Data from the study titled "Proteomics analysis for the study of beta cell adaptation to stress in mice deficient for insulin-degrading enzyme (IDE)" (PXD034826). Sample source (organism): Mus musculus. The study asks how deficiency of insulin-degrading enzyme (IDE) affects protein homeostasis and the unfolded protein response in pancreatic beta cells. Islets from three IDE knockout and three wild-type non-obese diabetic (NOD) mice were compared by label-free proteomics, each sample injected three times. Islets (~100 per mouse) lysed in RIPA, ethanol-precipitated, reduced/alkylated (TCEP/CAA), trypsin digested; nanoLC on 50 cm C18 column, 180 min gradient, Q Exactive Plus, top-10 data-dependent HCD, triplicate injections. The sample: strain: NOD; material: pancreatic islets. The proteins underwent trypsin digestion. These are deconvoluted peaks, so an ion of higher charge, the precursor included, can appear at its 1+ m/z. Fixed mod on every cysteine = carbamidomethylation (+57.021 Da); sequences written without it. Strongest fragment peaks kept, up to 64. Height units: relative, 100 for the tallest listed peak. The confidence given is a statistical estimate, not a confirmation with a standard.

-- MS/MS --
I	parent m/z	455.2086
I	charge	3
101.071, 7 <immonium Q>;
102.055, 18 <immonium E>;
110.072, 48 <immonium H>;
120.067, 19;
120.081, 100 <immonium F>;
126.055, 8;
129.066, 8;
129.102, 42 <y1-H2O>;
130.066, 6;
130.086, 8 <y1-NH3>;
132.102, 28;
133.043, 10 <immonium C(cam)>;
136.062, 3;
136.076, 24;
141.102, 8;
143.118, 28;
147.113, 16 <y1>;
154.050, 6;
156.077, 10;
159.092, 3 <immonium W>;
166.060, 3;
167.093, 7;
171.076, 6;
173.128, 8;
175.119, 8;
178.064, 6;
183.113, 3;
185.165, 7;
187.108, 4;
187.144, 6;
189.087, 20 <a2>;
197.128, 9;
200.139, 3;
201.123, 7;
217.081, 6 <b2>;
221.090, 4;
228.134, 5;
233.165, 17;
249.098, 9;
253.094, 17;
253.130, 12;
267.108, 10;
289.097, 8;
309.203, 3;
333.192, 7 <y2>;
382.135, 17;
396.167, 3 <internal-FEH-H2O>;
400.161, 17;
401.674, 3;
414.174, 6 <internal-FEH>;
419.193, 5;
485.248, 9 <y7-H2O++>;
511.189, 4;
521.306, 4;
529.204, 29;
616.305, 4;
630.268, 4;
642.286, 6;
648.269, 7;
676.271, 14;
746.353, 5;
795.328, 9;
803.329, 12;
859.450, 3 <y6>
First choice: SECQLFEHWK
Est. probability: 99%
Modifications: only the fixed ones; Formula: C61H86N16O18S; Error: +1.0 ppm; Explained intensity: 41%; Bond coverage: 4 of 9; Observed mass: 1362.604 Da